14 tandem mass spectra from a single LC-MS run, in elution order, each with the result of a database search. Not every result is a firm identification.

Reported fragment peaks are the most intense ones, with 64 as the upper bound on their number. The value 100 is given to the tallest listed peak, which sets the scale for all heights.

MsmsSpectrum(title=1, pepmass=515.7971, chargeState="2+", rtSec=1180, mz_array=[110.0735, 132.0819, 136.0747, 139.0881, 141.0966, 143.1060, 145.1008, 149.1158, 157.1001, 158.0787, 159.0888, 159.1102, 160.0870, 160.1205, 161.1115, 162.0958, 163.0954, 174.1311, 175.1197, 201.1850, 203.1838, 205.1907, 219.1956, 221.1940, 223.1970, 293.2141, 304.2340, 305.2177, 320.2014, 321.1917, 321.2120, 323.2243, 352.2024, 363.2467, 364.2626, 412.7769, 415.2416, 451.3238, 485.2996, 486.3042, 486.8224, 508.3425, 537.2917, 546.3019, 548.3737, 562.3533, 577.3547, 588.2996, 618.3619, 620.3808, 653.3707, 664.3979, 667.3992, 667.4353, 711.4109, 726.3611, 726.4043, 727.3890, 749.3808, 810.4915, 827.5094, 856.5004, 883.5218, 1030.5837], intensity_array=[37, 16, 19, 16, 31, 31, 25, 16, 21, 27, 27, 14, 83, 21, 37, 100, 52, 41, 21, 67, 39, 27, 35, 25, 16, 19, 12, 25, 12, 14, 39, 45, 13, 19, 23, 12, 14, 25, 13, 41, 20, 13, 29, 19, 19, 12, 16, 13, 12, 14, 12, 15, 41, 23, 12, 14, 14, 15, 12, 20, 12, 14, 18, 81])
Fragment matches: none made
Likeliest peptide: unassigned

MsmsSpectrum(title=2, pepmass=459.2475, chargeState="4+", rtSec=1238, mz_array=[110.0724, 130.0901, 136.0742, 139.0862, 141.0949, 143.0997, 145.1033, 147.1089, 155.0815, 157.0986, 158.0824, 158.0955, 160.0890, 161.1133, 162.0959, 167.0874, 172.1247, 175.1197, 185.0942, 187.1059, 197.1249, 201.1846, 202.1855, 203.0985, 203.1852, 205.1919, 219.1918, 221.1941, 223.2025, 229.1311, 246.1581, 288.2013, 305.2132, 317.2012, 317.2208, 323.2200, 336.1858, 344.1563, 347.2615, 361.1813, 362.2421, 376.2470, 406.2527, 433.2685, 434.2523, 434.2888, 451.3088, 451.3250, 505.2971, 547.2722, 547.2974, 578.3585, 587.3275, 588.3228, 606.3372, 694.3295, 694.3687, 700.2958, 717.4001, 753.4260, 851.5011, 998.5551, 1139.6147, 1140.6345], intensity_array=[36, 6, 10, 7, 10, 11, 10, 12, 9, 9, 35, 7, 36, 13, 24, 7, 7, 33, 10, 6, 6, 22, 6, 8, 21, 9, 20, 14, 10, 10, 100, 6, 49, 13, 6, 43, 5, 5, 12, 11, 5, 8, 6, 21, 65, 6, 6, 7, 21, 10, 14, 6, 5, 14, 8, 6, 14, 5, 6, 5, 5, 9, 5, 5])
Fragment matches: none made
Likeliest peptide: unknown

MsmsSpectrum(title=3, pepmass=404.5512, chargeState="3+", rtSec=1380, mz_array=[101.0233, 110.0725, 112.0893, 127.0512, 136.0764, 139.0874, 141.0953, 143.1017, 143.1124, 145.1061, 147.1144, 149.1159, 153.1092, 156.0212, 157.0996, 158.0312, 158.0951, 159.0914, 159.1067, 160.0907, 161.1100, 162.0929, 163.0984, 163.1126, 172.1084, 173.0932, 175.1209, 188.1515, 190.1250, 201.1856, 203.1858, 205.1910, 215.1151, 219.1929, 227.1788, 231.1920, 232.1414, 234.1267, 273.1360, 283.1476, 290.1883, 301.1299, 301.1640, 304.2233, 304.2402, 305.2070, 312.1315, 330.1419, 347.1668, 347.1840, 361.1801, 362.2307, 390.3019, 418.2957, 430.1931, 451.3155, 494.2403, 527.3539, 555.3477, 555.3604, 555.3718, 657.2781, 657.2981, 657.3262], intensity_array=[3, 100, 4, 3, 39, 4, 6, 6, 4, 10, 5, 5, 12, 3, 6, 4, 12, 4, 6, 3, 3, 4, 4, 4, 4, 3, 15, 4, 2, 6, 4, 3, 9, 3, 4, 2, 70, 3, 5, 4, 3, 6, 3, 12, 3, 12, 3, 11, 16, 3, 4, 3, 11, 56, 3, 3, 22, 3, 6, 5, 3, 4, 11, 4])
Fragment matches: none made
Likeliest peptide: not identified

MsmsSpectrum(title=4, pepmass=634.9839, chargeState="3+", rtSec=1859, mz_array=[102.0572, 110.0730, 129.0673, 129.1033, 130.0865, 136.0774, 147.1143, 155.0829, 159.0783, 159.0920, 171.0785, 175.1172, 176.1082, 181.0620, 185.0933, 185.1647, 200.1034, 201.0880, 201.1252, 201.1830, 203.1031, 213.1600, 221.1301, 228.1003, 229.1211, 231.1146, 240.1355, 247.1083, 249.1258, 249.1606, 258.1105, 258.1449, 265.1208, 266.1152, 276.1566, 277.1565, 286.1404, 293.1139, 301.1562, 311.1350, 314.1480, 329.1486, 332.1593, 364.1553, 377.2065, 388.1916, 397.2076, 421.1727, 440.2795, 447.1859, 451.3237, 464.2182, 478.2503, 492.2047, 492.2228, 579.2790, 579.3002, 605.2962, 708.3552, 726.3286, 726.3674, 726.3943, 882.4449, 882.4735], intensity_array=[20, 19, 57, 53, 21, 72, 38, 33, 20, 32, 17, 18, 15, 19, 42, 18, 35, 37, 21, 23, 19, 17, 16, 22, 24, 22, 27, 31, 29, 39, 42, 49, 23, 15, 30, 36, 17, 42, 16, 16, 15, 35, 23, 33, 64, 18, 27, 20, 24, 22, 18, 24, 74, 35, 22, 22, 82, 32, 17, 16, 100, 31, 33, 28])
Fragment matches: none made
Likeliest peptide: no confident match

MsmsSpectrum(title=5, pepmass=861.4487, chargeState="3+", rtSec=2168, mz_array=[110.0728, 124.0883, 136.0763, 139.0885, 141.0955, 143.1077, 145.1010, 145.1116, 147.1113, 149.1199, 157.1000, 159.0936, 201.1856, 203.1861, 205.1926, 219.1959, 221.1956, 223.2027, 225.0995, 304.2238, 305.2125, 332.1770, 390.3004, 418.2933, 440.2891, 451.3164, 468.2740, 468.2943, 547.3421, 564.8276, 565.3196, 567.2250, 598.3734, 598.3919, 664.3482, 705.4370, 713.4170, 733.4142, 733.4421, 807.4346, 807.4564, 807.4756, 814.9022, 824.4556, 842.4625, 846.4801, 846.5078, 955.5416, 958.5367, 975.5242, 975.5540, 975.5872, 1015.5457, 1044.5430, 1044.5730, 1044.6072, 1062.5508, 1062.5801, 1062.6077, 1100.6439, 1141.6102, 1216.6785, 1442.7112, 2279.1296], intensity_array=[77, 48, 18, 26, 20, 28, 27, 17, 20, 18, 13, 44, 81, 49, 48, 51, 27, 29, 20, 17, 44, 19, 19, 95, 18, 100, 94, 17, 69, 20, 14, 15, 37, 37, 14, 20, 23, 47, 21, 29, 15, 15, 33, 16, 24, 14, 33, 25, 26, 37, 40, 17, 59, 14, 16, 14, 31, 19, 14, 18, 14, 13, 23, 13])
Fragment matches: none made
Likeliest peptide: unknown

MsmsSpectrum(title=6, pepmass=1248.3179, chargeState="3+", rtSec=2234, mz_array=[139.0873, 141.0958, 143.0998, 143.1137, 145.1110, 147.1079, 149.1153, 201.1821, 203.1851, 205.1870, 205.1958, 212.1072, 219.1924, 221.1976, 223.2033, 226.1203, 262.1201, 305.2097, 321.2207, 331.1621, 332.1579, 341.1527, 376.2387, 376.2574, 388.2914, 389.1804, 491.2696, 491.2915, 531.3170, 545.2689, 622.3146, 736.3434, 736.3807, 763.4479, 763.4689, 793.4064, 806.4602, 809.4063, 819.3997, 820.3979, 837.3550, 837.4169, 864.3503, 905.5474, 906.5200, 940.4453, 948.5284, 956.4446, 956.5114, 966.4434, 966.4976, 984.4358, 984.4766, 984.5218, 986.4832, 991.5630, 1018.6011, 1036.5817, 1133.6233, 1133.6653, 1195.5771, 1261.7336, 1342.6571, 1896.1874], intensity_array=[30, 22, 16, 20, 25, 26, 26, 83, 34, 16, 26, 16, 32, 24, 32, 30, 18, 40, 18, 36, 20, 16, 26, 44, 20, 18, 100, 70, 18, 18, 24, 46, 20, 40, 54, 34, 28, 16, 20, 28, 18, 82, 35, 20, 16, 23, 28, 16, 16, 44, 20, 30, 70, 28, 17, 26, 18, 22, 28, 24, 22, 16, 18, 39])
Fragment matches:
b2 491.2696
b5 837.4169
b6 984.4766
y4 763.4689
y3 331.1621
y6 991.5630
b3 622.3146
b8 1195.5771
b5-18 819.3997
int. PK[+304.2054]FEV 905.5474
b9 1342.6571
Likeliest peptide: [+304.2054]-ADMNTFPNFNFEDPK[+304.2054]FEVIDK[+304.2054]PQS
Confidence in the match: strong
PTMs: an iTRAQ 8-plex tag on the N-terminus, an iTRAQ 8-plex tag on K15 and an iTRAQ 8-plex tag on K21 | Calculated mass: 3741.9117 Da | Share of listed intensity explained: 25%

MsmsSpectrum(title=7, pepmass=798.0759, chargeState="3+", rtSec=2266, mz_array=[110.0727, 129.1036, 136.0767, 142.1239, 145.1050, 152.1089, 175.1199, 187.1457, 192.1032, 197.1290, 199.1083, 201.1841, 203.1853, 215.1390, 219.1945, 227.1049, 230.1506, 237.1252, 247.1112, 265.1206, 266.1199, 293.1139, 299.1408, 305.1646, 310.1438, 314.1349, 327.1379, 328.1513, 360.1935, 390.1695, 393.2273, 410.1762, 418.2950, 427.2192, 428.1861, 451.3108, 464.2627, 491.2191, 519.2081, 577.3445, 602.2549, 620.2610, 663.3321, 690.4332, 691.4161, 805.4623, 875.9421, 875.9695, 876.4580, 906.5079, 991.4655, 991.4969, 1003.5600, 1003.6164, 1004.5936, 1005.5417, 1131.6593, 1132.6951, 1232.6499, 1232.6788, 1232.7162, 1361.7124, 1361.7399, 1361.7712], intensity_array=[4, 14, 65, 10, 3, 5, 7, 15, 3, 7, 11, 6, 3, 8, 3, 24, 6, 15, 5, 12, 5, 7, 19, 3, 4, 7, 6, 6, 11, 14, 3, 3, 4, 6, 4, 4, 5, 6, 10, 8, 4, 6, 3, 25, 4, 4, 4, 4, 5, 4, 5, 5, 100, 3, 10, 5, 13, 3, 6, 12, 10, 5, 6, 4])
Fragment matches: none made
Likeliest peptide: unknown

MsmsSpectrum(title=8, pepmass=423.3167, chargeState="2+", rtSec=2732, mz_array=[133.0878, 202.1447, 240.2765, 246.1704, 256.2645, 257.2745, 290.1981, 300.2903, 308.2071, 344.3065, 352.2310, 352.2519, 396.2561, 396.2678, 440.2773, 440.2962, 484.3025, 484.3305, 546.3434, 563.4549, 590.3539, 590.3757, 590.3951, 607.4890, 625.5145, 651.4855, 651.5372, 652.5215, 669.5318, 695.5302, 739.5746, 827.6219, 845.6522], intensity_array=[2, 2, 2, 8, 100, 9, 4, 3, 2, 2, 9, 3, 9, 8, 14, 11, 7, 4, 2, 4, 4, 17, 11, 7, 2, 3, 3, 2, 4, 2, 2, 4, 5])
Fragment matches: none made
Likeliest peptide: no peptide assigned

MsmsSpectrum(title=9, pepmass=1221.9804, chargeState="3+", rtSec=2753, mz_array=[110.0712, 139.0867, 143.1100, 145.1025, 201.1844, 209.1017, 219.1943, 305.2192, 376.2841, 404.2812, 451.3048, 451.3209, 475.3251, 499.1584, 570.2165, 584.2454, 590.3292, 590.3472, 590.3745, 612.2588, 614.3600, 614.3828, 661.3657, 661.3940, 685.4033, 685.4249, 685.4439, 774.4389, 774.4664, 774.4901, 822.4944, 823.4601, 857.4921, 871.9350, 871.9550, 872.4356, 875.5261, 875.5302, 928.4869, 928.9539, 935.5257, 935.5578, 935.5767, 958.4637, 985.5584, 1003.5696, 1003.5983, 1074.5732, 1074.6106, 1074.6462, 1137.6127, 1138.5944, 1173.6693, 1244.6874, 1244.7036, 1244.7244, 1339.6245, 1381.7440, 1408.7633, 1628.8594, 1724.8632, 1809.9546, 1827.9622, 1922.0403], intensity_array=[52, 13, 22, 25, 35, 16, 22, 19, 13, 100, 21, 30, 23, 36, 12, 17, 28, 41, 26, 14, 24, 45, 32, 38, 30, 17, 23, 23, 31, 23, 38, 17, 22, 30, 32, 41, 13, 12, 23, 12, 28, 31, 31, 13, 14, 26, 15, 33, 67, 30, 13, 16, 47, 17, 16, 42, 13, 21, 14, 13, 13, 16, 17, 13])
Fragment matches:
b1 404.2812
b8 1074.6106
H immonium 110.0712
b9 1173.6693
y2 614.3828
b10 1244.7244
b3 590.3472
b14^2+ isotope 872.4356
b4 661.3940
int. HMDD 499.1584
y9^2+ 661.3657
b5 774.4664
y5 935.5578
b14^2+ 871.9350
y1 451.3209
b7 1003.5696
b15^2+ 928.4869
b2 475.3251
b6-18 857.4921
y3 685.4249
int. AH 209.1017
b7-18 985.5584
y10 1408.7633
a1 376.2841
b6 875.5261
y7 1137.6127
b14-18 1724.8632
y15 1922.0403
Likeliest peptide: [+304.2054]-VADALTQAVAHMDDLPTAMSALSDLHAYK[+304.2054]
Confidence in the match: very strong
PTMs: an iTRAQ 8-plex tag on the N-terminus and an iTRAQ 8-plex tag on K29 | Calculated mass: 3662.8898 Da | Share of listed intensity explained: 53%

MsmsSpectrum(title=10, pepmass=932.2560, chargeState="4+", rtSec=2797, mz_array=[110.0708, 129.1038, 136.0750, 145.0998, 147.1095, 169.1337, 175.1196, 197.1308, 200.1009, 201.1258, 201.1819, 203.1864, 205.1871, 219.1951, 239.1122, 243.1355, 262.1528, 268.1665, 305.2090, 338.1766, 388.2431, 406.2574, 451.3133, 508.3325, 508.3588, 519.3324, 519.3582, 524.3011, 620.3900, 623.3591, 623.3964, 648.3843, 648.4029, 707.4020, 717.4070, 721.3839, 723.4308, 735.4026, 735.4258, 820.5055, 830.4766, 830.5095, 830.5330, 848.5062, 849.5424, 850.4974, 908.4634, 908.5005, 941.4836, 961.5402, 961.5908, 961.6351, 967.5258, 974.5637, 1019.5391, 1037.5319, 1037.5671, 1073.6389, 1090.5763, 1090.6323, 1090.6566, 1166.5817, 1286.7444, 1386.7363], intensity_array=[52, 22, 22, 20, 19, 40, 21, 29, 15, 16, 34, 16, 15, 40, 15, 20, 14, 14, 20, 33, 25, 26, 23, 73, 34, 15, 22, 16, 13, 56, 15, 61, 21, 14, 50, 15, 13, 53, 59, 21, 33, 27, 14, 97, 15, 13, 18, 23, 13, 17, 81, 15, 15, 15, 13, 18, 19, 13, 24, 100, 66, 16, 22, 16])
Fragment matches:
b7 1090.6323
b5 848.5062
b6 961.5908
y2 508.3325
b3 648.3843
b4 735.4258
y3 623.3591
H immonium 110.0708
b4-18 717.4070
b5-18 830.4766
b1 406.2574
y1 451.3133
y6 908.5005
b9 1286.7444
a5 820.5055
tag ion 305.2090
y7 1037.5319
y8 1166.5817
int. AQ 200.1009
b15-17^2+ 967.5258
int. PVA 268.1665
a3 620.3900
y7-18 1019.5391
Likeliest peptide: [+304.2054]-TIESILEPVAQQISHLVIM[+15.9949]HEEGEVDGK[+304.2054]
Confidence in the match: strong
PTMs: an iTRAQ 8-plex tag on the N-terminus, oxidation on M19 and an iTRAQ 8-plex tag on K28 | Calculated mass: 3724.9807 Da | Share of listed intensity explained: 50%

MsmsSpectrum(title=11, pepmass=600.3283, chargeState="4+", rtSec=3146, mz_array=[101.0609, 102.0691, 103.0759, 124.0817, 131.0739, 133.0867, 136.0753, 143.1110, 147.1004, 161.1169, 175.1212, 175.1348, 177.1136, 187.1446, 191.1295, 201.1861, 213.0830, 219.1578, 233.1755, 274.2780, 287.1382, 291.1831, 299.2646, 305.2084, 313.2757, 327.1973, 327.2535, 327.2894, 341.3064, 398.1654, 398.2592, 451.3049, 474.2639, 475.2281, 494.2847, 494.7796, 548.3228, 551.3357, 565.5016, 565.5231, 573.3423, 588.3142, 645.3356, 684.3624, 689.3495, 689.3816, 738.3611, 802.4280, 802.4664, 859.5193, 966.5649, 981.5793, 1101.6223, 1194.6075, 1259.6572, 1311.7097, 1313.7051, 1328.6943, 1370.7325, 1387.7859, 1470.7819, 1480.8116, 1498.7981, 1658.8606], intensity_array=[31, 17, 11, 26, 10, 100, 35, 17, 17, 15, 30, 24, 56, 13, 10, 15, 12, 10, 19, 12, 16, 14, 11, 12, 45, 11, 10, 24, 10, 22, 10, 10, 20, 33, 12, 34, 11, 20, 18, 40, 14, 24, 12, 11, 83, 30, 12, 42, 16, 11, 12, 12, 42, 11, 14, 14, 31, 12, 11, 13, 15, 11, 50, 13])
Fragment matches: none made
Likeliest peptide: unidentified

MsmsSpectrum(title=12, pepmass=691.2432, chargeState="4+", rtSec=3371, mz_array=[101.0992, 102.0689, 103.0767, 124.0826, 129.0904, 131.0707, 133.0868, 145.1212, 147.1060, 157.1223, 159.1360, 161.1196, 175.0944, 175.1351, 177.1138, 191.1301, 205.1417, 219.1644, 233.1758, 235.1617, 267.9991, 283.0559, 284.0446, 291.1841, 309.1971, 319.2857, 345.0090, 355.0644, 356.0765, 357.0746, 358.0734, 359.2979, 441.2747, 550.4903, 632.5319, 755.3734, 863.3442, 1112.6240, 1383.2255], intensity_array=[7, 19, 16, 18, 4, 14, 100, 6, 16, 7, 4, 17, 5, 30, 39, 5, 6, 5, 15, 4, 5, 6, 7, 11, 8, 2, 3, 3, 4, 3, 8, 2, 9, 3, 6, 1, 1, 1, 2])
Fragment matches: none made
Likeliest peptide: unknown

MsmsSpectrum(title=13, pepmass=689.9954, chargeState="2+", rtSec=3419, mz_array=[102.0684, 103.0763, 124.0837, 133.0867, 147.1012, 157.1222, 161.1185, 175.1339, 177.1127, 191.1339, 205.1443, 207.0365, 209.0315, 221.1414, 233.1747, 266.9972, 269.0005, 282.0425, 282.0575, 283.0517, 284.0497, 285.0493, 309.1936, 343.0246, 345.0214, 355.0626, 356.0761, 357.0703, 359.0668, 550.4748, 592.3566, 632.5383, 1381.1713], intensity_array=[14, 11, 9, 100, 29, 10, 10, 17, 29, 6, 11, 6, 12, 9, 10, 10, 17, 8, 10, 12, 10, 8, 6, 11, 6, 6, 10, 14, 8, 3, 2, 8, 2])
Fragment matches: none made
Likeliest peptide: no confident match

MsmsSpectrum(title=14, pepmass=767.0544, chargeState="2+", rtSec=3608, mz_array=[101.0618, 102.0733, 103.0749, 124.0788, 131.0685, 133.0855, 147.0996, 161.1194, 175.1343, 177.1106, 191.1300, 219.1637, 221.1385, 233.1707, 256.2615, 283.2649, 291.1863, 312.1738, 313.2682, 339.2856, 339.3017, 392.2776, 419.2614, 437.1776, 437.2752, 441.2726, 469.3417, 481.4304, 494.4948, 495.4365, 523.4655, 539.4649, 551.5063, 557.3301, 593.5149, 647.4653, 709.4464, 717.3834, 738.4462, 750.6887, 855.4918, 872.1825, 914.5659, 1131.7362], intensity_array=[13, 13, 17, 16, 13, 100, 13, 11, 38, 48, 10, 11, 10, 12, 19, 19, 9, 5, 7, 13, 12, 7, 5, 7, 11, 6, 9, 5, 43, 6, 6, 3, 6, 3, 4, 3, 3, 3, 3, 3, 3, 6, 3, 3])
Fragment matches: none made
Likeliest peptide: unknown

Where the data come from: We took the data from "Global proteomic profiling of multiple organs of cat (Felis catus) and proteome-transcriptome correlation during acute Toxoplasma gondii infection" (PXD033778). The biological source of the sample is Felis catus. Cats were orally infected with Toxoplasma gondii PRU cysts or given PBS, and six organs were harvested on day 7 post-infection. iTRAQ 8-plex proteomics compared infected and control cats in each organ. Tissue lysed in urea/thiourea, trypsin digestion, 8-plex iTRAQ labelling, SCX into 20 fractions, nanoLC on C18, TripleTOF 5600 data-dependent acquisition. The sample: time: 7 days post-infection. Proteolysis: trypsin. These spectra were measured on TripleTOF 5600.